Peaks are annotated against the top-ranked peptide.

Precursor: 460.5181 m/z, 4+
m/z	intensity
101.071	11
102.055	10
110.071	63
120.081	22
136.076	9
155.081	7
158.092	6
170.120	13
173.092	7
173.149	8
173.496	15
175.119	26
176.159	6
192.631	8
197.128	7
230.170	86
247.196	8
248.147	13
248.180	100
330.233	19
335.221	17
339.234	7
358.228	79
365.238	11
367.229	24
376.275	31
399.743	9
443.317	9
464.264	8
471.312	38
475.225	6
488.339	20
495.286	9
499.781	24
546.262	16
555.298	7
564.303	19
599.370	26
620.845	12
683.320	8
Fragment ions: 376.275: y1, 335.221: y3^2+, 399.743: y4^2+, 464.264: y5^2+, 499.781: y6^2+, 564.303: y7^2+, 620.845: y8^2+, 358.228: b1, 471.312: b2, 599.370: b3, 555.298: y7-H2O^2+, 330.233: a1, 443.317: a2, 101.071: imm(Q), 102.055: imm(E), 110.071: imm(H), 230.170: intact tag
Match: (+229.16)-QLQLEAEEHRK(+229.16)
Est. probability: 99%
Other candidates: none
Theoretical neutral mass: 1838.0416 Da; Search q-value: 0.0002

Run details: This sample is of Sus scrofa domesticus origin. Sample conditions: strain: Large White; material: myocardial tissue. The digesting enzyme was trypsin. Acquisition details: instrument Orbitrap Fusion, fragmentation HCD.